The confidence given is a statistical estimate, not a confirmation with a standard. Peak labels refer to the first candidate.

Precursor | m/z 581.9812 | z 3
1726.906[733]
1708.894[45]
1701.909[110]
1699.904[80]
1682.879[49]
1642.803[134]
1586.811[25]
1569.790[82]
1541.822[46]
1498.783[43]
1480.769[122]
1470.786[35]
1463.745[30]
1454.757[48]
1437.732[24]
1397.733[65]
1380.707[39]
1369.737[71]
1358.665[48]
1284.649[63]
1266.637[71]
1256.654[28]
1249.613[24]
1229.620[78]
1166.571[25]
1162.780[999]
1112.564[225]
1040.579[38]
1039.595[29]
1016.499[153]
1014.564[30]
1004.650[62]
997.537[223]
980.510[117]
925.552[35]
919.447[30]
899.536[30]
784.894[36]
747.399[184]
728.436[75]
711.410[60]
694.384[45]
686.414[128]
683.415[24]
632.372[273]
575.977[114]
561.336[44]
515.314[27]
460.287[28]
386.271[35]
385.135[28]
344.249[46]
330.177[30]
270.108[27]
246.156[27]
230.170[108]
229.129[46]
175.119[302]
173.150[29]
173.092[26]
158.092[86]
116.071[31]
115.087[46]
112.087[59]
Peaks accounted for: imm R-NH3 = 112.09, y1-NH3 = 158.09, int(AT) = 173.09, y1 = 175.12, y2-NH3 = 229.13, cleaved tag = 230.17, y2 = 246.16, int(PGD) = 270.11, y3-NH3 = 330.18, int(PGDD) = 385.14, b1 = 386.27, y4 = 460.29, b2 = 515.31, y5 = 561.34, precursor-H2O³⁺ = 575.98, y6 = 632.37, b4-NH3 = 711.41, b4 = 728.44, y7 = 747.40, y9 = 919.45, b7-NH3 = 980.51, b7 = 997.54, y10 = 1016.50, b8 = 1112.56, b9-NH3 = 1166.57, y12 = 1229.62, a10 = 1256.65, b10-H2O = 1266.64, b10 = 1284.65, y13 = 1358.67, a11 = 1369.74, b11-NH3 = 1380.71, b11 = 1397.73, a12 = 1470.79, b12-H2O = 1480.77, b12 = 1498.78
Best candidate: [+229.1629]-REGRPGDDATLTAR
Confidence: 99%
PTMs: a TMT 6/10/11-plex tag on the N-terminus; Calculated mass: 1742.9226 Da; Error: -0.5 ppm; Bond coverage: 11 of 13; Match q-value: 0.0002; Species: Staphylococcus aureus; Measured neutral mass: 1742.922 Da

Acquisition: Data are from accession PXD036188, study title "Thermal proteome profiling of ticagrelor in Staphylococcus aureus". The origin of the sample is Staphylococcus aureus. The digest was prepared with trypsin. Spectra from Q Exactive.